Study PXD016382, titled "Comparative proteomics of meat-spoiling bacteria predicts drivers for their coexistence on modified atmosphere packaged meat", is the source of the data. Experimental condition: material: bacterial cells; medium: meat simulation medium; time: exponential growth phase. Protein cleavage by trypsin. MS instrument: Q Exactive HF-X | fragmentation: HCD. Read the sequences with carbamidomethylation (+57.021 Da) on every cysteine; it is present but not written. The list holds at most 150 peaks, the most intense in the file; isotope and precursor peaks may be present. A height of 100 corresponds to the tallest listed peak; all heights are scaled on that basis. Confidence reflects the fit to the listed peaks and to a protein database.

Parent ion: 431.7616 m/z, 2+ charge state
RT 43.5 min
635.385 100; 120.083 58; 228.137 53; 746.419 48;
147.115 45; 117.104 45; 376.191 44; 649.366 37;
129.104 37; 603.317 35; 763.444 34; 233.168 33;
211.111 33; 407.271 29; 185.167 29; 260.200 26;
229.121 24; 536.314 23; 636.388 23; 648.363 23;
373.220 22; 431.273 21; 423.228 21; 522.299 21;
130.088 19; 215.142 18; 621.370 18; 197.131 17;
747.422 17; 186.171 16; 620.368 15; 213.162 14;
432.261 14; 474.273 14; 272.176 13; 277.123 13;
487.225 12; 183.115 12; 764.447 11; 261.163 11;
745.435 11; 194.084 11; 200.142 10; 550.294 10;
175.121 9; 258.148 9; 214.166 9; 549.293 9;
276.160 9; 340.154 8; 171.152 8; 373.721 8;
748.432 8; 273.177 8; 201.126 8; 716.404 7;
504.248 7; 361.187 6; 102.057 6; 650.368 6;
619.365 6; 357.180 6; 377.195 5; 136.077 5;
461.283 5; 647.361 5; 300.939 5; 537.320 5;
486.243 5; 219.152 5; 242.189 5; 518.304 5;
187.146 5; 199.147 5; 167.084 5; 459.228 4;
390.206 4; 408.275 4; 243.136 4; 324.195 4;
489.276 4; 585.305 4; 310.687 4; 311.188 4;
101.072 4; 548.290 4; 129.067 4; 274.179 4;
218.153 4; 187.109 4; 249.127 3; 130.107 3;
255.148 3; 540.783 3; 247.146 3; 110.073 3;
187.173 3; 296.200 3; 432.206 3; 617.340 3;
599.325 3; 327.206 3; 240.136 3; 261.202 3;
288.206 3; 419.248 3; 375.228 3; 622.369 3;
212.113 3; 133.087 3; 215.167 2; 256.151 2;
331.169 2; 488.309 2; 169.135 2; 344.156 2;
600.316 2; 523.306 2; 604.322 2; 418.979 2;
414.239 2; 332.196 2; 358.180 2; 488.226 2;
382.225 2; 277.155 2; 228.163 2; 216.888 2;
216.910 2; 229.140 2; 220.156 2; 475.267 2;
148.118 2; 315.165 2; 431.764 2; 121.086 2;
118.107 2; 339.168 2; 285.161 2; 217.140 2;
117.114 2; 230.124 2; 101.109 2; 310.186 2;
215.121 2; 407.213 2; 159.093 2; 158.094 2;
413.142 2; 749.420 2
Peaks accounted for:
* 147.115 = y1 +K
* 260.200 = y2 +I
* 407.271 = y3 +F
* 536.314 = y4 +E
* 635.385 = y5 +V
* 763.444 = y6 +Q
* 382.225 = y6²⁺
* 228.137 = b2 +VQ
* 327.206 = b3 +V
* 603.317 = b5 +EF
* 716.404 = b6 +I
* 129.104 = y1-H2O
* 130.088 = y1-NH3
* 242.189 = y2-H2O
* 518.304 = y4-H2O
* 745.435 = y6-H2O
* 746.419 = y6-NH3
* 373.220 = y6-H2O²⁺
* 211.111 = b2-NH3
* 585.305 = b5-H2O
* 200.142 = a2
* 431.764 = prec²⁺
* 201.126 = VE-CO internal
* 229.121 = VE internal
* 233.168 = FI-CO internal
* 249.127 = EF-CO internal
* 261.163 = FI internal
* 277.123 = EF internal
* 339.168 = QVE-H2O internal
* 357.180 = QVE internal
* 358.180 = VEF-H2O internal
* 376.191 = VEF internal
* 390.206 = EFI internal
* 489.276 = VEFI internal
* 504.248 = QVEF internal
* 101.072 = immonium Q
* 101.109 = immonium K
* 102.057 = immonium E
* 120.083 = immonium F
* 121.086 = immonium F isotope
* 130.107 = y1-H2O isotope
* 148.118 = y1 isotope
* 212.113 = b2-NH3 isotope
* 229.140 = b2 isotope
* 230.124 = VE internal isotope
* 261.202 = y2 isotope
* 373.721 = y6-H2O²⁺ isotope
* 377.195 = VEF internal isotope
* 408.275 = y3 isotope
* 537.320 = y4 isotope
* 604.322 = b5 isotope
* 636.388 = y5 isotope
* 747.422 = y6-NH3 isotope
* 748.432 = y6-NH3 2nd isotope
* 764.447 = y6 isotope
Best match: VQVEFIK
Certainty: 0.99
Formula: C41H67N9O11; Precursor error: +14.6 ppm; Bonds covered: 6 of 6; From protein: CCA-adding enzyme (cca, A0AAW9JY30); Taxon: Carnobacterium maltaromaticum